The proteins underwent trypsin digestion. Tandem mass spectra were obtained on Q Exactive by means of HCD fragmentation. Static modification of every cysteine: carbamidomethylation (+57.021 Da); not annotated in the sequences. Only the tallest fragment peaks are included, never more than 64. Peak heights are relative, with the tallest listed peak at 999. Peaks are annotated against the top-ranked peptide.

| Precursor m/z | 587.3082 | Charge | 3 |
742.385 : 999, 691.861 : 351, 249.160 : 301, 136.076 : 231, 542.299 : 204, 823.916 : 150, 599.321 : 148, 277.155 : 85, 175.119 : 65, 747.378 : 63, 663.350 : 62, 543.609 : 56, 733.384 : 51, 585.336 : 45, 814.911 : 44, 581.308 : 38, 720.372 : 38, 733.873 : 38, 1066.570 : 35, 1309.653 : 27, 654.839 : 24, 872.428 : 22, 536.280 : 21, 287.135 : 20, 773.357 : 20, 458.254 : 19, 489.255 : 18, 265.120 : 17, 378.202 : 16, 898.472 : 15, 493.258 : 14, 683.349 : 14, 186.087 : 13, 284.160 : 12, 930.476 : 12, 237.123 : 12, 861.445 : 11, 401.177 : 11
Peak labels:
136.076,Y immonium
175.119,y1
186.087,int GQ
237.123,int YT-CO
249.160,a2
265.120,int YT
277.155,b2
287.135,y2-NH3
378.202,b3
401.177,int TGQN
458.254,y8²⁺
542.299,y10²⁺
581.308,p-H2O³⁺
585.336,y5
599.321,y11²⁺
654.839,y12-NH3²⁺
663.350,y12²⁺
683.349,y13-NH3²⁺
691.861,y13²⁺
720.372,b14-NH3²⁺
733.384,y14-H2O²⁺
733.873,y14-NH3²⁺
742.385,y14²⁺
814.911,y15-H2O²⁺
823.916,y15²⁺
898.472,y8-NH3
1066.570,y10-NH3
Plausible peptides:
#1 LYTGQNPASSRPLAER (confidence 99%)
PTMs: none
Formula: C75H122N24O25
Precursor mass error: +0.8 ppm
Intensity explained: 92%
Cleavages seen: 9 of 15
Neutral mass: 1758.903 Da